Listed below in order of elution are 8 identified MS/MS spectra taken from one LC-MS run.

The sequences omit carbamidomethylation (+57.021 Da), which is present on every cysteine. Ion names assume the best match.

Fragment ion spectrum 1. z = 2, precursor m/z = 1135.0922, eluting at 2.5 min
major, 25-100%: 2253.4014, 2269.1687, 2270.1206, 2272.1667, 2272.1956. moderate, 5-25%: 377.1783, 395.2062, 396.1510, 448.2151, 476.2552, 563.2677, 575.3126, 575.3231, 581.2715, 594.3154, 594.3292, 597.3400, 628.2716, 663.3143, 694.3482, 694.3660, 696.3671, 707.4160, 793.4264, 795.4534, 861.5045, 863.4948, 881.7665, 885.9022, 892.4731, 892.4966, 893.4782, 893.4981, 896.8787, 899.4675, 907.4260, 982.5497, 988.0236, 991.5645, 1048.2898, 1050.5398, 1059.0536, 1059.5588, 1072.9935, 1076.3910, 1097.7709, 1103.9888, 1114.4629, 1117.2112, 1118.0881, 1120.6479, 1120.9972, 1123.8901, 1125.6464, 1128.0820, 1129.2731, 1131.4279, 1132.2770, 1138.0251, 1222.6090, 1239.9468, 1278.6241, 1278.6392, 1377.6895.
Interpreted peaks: b(6)-H2O 563.2677, b(6) 581.2715, y(6) 594.3292, b(7) 694.3482, y(7) 707.4160, b(8) 793.4264, y(9) 863.4948, b(9) 892.4966, b(10) 991.5645, y(13) 1278.6392, y(14) 1377.6895
Candidate: AFGFSAIVVVGNEDGVIGYGLGK - 0.90
Calculated mass: 2268.1790 Da | Cleavages seen: 8 of 22 | Protein: Small ribosomal subunit protein uS5 (rpsE, A0A3M7TBU3) | Protein's organism: Chryseobacterium nematophagum

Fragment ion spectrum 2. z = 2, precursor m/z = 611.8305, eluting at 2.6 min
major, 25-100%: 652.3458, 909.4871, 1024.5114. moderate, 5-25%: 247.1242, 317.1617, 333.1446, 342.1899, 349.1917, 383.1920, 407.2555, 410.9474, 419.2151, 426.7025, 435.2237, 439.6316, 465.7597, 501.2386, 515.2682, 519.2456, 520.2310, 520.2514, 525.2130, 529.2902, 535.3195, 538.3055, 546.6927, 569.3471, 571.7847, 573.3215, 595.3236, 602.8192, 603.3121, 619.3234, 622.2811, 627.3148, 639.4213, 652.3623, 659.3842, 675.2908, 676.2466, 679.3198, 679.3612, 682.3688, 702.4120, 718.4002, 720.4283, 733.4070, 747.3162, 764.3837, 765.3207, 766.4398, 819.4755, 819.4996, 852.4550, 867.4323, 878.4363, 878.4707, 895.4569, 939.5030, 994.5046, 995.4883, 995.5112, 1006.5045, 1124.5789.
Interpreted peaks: y(4) 538.3055, y(5) 595.3236, p-H2O++ 602.8192, p-NH3++ 603.3121, y(6) 652.3458, y(8) 852.4550, y(9) 909.4871, y(10)-H2O 1006.5045, y(10) 1024.5114
Candidate: VVDGSLGGMFLK - 0.99
Calculated mass: 1221.6427 Da | Cleavages seen: 6 of 11

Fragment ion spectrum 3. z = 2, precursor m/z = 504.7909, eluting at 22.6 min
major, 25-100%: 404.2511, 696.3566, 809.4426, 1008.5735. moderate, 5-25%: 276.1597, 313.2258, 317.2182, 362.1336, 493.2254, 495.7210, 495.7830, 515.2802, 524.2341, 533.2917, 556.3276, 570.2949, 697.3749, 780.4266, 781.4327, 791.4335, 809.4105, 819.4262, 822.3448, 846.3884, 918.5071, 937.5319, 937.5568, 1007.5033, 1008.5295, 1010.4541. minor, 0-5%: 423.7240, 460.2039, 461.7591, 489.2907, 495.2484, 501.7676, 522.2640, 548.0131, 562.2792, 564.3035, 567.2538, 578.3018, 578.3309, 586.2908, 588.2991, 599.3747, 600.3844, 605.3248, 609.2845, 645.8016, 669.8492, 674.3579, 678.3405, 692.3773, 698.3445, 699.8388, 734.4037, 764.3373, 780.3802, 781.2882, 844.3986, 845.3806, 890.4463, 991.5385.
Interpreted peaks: b(3) 313.2258, y(3) 317.2182, y(4) 404.2511, internal IYES 493.2254, p-H2O++ 495.7830, y(5)-H2O 515.2802, y(5) 533.2917, b(5)-NH3 588.2991, b(5) 605.3248, b(6)-H2O 674.3579, y(6)-H2O 678.3405, y(6) 696.3566, y(7)-H2O 791.4335, y(7) 809.4426, y(8) 937.5319, p 1008.5735
Candidate: AKIYESLGK - 0.99
Calculated mass: 1007.5651 Da | Cleavages seen: 6 of 8

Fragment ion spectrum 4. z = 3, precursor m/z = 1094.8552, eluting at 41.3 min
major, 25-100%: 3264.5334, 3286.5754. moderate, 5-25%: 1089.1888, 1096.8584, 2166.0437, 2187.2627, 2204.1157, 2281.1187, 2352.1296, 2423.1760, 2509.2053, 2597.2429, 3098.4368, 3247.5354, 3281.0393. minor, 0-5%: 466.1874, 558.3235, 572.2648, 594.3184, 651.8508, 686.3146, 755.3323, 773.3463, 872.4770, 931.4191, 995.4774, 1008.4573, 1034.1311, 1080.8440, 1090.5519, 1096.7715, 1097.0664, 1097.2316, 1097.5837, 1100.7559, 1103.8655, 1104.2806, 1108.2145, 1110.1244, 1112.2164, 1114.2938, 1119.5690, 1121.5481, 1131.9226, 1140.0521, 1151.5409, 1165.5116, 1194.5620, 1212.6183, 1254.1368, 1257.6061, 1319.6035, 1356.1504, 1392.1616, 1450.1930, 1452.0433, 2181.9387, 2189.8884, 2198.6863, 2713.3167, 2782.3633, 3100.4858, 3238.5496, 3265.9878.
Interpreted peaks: y(5) 558.3235, b(6) 572.2648, y(11)++ 594.3184, b(7) 686.3146, b(8)-H2O 755.3323, b(8) 773.3463, y(8) 872.4770, b(10) 931.4191, p-NH3+++ 1089.1888, y(27)++ 1356.1504, y(22) 2281.1187, y(23) 2352.1296, y(24) 2423.1760, y(26) 2597.2429, y(28) 2782.3633, y(31) 3098.4368
Candidate: IADSNANSSAANSSAFIDASSNPAFNLSPEKGK - 0.90
Calculated mass: 3281.5436 Da | Cleavages seen: 11 of 32 | Protein: Uncharacterized protein (D1632_06710, A0A3M7LAU8) | Protein's organism: Chryseobacterium nematophagum

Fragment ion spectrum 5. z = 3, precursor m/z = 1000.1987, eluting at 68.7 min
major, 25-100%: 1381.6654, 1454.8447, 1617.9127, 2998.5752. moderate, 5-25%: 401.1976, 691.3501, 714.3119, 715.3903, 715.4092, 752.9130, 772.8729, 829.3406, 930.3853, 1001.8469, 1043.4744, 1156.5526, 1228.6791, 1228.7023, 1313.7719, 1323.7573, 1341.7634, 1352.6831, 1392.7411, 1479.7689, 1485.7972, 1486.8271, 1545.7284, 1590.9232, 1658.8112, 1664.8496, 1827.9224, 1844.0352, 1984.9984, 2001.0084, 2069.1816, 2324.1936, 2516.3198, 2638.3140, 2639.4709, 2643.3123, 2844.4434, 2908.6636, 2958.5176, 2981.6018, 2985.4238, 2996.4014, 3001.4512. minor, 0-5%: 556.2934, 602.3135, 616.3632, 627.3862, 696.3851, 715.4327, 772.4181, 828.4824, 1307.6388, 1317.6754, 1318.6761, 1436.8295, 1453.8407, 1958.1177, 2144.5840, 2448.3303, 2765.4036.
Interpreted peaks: b(6) 602.3135, y(5) 714.3119, y(12)++ 772.8729, b(8) 828.4824, y(6) 829.3406, y(7) 930.3853, y(8) 1043.4744, y(9) 1156.5526, b(12) 1228.6791, a(13) 1313.7719, y(11)-CH4SO 1317.6754, y(11)-CH4SO 13C 1318.6761, b(13)-H2O 1323.7573, b(13) 1341.7634, y(11) 1381.6654, b(14)-H2O 1436.8295, b(14) 1454.8447, b(15) 1617.9127, y(15) 1827.9224, b(19) 2069.1816, b(22) 2448.3303, p 2998.5752
Candidate: SDKIASLILTEGLIYPQLLTDYQM(ox)EK - 0.99
Calculated mass: 2997.5620 Da | Cleavages seen: 13 of 25 | Protein: Uncharacterized protein (D1632_12115, A0A3M7L8M7) | Protein's organism: Chryseobacterium nematophagum

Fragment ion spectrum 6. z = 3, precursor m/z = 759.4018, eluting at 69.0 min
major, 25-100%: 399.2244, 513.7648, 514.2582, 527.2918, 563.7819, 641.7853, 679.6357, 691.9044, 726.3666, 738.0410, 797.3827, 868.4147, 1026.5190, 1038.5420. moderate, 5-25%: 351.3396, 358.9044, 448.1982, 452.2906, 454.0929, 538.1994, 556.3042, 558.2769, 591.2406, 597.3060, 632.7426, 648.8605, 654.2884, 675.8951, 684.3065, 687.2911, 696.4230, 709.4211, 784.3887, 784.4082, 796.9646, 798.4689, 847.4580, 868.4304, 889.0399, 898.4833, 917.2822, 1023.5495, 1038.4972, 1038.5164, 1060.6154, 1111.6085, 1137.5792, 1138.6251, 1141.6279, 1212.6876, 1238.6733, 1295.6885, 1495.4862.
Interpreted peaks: internal EIVG 399.2244, b(8)++ 513.7648, b(5)-NH3 654.2884, y(5) 684.3065, b(6) 784.4082, b(14)++ 796.9646, y(6) 797.3827, y(7) 868.4304, b(8) 1026.5190, y(9) 1038.5164, y(10) 1137.5792, b(10) 1238.6733, b(11) 1295.6885
Candidate: YHEIQLLEIVGLALDYCVK - 0.90
Calculated mass: 2275.1922 Da | Cleavages seen: 8 of 18

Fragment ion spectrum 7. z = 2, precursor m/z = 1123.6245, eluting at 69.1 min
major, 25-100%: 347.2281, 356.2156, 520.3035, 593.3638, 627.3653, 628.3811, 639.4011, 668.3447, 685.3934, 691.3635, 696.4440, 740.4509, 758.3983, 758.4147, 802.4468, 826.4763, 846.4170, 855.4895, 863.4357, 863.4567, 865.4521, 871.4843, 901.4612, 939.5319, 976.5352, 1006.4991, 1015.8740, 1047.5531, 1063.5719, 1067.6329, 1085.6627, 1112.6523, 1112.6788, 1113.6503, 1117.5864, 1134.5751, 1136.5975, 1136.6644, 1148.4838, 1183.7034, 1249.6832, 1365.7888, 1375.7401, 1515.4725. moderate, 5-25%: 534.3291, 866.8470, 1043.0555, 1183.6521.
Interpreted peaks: y(3) 347.2281, b(6) 627.3653, y(6) 691.3635, b(7) 740.4509, y(8)-NH3 846.4170, y(8) 863.4567, b(8) 871.4843, y(9) 976.5352, y(10) 1063.5719, b(10) 1112.6523, y(11)-NH3 1117.5864, b(11) 1183.6521, b(13)-H2O 1365.7888, y(13) 1375.7401
Candidate: LTVEIALMQLASLTANTELSK - 0.90
Calculated mass: 2245.2239 Da | Cleavages seen: 9 of 20 | Protein: DNA polymerase III subunit gamma/tau (dnaX, A0A3M7LED8) | Protein's organism: Chryseobacterium nematophagum

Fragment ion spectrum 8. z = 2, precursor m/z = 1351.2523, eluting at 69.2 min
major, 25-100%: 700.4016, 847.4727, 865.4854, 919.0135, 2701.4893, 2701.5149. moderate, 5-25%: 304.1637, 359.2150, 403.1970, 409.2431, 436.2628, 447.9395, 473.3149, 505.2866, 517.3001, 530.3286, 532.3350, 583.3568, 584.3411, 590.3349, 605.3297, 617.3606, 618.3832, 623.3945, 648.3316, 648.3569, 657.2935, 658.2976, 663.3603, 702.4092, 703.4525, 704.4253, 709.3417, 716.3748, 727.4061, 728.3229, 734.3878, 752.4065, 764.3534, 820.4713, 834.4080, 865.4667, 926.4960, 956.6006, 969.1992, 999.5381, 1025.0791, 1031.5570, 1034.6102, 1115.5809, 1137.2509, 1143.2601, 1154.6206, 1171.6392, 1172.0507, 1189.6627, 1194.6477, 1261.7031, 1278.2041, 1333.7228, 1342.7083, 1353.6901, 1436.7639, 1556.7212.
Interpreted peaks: b(4) 473.3149, y(5) 517.3001, b(5) 530.3286, b(6) 617.3606, y(6) 648.3316, b(7)-H2O 700.4016, b(8)-H2O 847.4727, b(8) 865.4854, y(17)++ 919.0135, y(22)++ 1171.6392, p 2701.4893
Candidate: VFLIGSTFPPADNLLELLLMIDAAK - 0.90
Calculated mass: 2700.4812 Da | Cleavages seen: 7 of 24 | Protein: ribose-phosphate diphosphokinase (D1631_02560, A0A3M7TBM9) | Protein's organism: Chryseobacterium nematophagum

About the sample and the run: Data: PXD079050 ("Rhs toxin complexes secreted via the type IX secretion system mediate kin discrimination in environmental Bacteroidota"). The biological material was derived from Chryseobacterium nematophagum. Recorded for this sample: material: culture supernatant (secreted proteins); time: overnight culture; extract: TCA precipitation. The proteins had been digested by trypsin. Source instrument: timsTOF HT.